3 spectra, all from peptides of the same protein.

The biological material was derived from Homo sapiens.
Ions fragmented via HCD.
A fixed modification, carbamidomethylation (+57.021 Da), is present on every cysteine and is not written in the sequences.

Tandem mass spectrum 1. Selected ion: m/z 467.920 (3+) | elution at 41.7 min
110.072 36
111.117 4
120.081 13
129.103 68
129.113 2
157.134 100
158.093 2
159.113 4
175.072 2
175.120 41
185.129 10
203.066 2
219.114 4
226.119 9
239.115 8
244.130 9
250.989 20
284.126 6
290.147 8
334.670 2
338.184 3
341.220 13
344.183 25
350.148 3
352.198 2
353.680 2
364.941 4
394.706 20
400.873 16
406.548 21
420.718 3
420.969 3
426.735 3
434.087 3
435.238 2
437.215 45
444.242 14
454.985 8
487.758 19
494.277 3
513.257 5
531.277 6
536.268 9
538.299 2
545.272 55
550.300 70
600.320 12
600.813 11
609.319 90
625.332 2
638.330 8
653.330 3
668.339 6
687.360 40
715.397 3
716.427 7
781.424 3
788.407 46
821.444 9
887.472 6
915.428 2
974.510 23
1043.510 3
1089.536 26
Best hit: AIKDSVTHLFDR, 0.90
Explained peaks:
110.072 36 H immonium
111.117 4 ?
120.081 13 F immonium
129.103 68 ?
129.113 2 R immonium
157.134 100 a2
158.093 2 y1-NH3
159.113 4 ?
175.072 2 int(DS-CO)
175.120 41 y1
185.129 10 b2
203.066 2 int(DS)
219.114 4 y3^2
226.119 9 ?
239.115 8 int(TH)
244.130 9 int(KD)
250.989 20 ?
284.126 6 ?
290.147 8 y2
334.670 2 ?
338.184 3 int(VTH)
341.220 13 ?
344.183 25 y5^2
350.148 3 ?
352.198 2 int(THL)
353.680 2 ?
364.941 4 ?
394.706 20 y6^2
400.873 16 ?
406.548 21 y10^3
420.718 3 ?
420.969 3 ?
426.735 3 b8^2
434.087 3 ?
435.238 2 y7-H2O^2
437.215 45 y3
444.242 14 y7^2
454.985 8 ?
487.758 19 y8^2
494.277 3 ?
513.257 5 ?
531.277 6 ?
536.268 9 y9-H2O^2
538.299 2 ?
545.272 55 y9^2
550.300 70 y4
600.320 12 y10-H2O^2
600.813 11 ?
609.319 90 y10^2
625.332 2 ?
638.330 8 ?
653.330 3 ?
668.339 6 ?
687.360 40 y5
715.397 3 b7
716.427 7 ?
781.424 3 ?
788.407 46 y6
821.444 9 ?
887.472 6 y7
915.428 2 ?
974.510 23 y8
1043.510 3 ?
1089.536 26 y9

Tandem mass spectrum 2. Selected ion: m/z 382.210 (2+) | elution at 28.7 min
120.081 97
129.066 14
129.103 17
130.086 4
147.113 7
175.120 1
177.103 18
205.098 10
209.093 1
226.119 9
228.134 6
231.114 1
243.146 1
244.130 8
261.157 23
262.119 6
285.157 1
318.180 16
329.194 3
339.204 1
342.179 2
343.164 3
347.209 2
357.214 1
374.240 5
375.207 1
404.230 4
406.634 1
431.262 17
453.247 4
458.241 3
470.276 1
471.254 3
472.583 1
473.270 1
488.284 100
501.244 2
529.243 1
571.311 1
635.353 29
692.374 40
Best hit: AGFGGLNK, 0.99
Explained peaks:
120.081 97 F immonium
129.066 14 b2
129.103 17 y1-H2O
130.086 4 y1-NH3
147.113 7 y1
175.120 1 ?
177.103 18 int(GF-CO)
205.098 10 int(GF)
209.093 1 ?
226.119 9 ?
228.134 6 int(LN)
231.114 1 ?
243.146 1 y2-H2O
244.130 8 y2-NH3
261.157 23 y2
262.119 6 int(GFG)
285.157 1 int(GLN)
318.180 16 y6^2
329.194 3 ?
339.204 1 ?
342.179 2 int(GGLN)
343.164 3 ?
347.209 2 ?
357.214 1 y3-NH3
374.240 5 y3
375.207 1 ?
404.230 4 ?
406.634 1 ?
431.262 17 y4
453.247 4 ?
458.241 3 ?
470.276 1 ?
471.254 3 y5-NH3
472.583 1 ?
473.270 1 ?
488.284 100 y5
501.244 2 ?
529.243 1 ?
571.311 1 ?
635.353 29 y6
692.374 40 y7

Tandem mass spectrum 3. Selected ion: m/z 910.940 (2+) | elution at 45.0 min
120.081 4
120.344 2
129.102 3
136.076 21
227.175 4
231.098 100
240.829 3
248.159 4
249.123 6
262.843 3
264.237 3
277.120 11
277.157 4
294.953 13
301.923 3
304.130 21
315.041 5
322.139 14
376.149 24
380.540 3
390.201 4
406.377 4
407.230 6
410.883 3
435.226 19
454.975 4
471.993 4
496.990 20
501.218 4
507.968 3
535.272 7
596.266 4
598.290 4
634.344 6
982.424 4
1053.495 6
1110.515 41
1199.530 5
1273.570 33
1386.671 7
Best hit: GTYILYGSSNMVTGETK, 0.90
Explained peaks:
120.081 4 ?
120.344 2 ?
129.102 3 y1-H2O
136.076 21 Y immonium
227.175 4 int(IL)
231.098 100 int(ET)
240.829 3 ?
248.159 4 y2
249.123 6 ?
262.843 3 ?
264.237 3 ?
277.120 11 ?
277.157 4 int(YI)
294.953 13 ?
301.923 3 ?
304.130 21 b3-H2O
315.041 5 ?
322.139 14 b3
376.149 24 ?
380.540 3 ?
390.201 4 ?
406.377 4 ?
407.230 6 a4
410.883 3 ?
435.226 19 b4
454.975 4 ?
471.993 4 ?
496.990 20 ?
501.218 4 ?
507.968 3 ?
535.272 7 y5
596.266 4 ?
598.290 4 ?
634.344 6 y6
982.424 4 ?
1053.495 6 y10
1110.515 41 y11
1199.530 5 ?
1273.570 33 y12
1386.671 7 y13

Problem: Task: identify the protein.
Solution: Synaptic vesicle membrane protein VAT-1 homolog-like (VAT1L, Q9HCJ6).

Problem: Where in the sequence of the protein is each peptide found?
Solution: AGFGGLNK (48-55), AIKDSVTHLFDR (220-231), GTYILYGSSNMVTGETK (270-286).

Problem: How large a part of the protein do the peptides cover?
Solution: They cover 37 of 419 residues (9%).